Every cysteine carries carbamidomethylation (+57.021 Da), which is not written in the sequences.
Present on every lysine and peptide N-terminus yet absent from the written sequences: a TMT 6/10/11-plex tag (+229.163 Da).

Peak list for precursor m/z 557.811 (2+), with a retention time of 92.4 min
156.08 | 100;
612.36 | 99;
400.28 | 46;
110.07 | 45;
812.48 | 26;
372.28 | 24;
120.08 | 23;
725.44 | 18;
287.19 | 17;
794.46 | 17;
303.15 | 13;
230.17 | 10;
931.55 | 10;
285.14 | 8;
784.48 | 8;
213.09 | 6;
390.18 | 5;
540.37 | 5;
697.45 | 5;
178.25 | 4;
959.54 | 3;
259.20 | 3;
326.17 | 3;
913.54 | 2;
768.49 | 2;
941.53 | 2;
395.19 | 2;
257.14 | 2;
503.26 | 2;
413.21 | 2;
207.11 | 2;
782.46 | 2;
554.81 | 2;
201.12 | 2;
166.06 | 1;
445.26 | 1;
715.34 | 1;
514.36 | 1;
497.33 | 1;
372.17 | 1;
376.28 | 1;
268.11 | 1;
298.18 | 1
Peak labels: y1 +H (156.08); y2 +F (303.15); y3 +S (390.18); y4 +I (503.26); y6 +PD (715.34); b1 +G (287.19); b2 +L (400.28); b3 +P (497.33); b4 +D (612.36); b5 +I (725.44); b6 +S (812.48); b7 +F (959.54); y2-H2O (285.14); y3-H2O (372.17); b6-H2O (794.46); b7-H2O (941.53); a1 (259.20); a2 (372.28); a5 (697.45); a6 (784.48); a7 (931.55); internal IS (201.12); internal PD (213.09); internal LPD (326.17); internal PDIS (413.21); imm(H) (110.07); imm(F) (120.08); cleaved tag (230.17)
Peptide: GLPDISFH (near certain, 99%)
Mods: only the fixed ones | Formula: C49[13C]4H80N11[15N]O14 | Theoretical neutral mass: 1113.6021 Da | Cleavages seen: 7 of 7 | Neutral mass: 1113.607 Da | Termini: one end was not made by the enzyme

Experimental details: Biological source: Desulfitobacterium hafniense DCB-2. Experimental condition: strain: DCB-2; material: cells; extract: OFF-Gel peptide fraction; fraction: 05. Peptides were produced with trypsin as the protease. Instrument used: Orbitrap Fusion Lumos. Fragmentation used: HCD.